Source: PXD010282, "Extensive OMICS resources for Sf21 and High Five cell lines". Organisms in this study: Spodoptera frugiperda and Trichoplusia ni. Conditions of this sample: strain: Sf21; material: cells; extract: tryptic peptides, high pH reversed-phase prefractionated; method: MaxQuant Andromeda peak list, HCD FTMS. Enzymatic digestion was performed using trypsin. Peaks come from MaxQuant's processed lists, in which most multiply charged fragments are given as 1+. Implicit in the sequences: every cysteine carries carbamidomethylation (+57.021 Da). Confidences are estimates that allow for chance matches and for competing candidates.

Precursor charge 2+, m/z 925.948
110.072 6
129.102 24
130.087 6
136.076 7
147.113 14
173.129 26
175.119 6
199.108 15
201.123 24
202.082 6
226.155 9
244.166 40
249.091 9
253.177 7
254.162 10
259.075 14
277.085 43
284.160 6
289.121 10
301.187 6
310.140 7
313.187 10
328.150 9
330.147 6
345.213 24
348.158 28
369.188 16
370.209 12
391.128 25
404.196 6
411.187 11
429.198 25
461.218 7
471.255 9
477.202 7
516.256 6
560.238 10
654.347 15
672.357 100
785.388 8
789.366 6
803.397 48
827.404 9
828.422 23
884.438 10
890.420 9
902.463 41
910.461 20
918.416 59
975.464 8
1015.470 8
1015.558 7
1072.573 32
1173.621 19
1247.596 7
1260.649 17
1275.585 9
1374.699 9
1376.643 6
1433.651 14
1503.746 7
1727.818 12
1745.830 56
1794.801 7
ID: SIM[Oxidation]ENSTGIVMPTETPK (firm)
Chemical formula: C77H131N19O29S2; Calculated mass: 1849.8802 Da; Matched intensity: 68%; Cleavages seen: 13 of 16; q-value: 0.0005; Order not fixed by the main ion series: S1-I2, P12-E14
Annotation: 129.102 = y1-H2O | 130.087 = y1-NH3 | 147.113 = y1 | 173.129 = a2 | 199.108 = int PT | 201.123 = b2 | 202.082 = int NS | 226.155 = y2-H2O | 244.166 = y2 | 249.091 = int M[Oxidation]E-CO | 259.075 = int M[Oxidation]E-H2O | 277.085 = int M[Oxidation]E | 284.160 = b3-CH4SO | 310.140 = int PTE-H2O | 328.150 = int PTE | 330.147 = b3-H2O | 345.213 = y3 | 348.158 = b3 | 391.128 = int M[Oxidation]EN | 429.198 = int PTET | 477.202 = b4 | 654.347 = y6-H2O | 672.357 = y6 | 785.388 = y7-H2O | 803.397 = y7 | 902.463 = y8 | 1015.558 = y9 | 1072.573 = y10 | 1173.621 = y11 | 1260.649 = y12 | 1374.699 = y13 | 1503.746 = y14 | 1745.830 = y16-H2O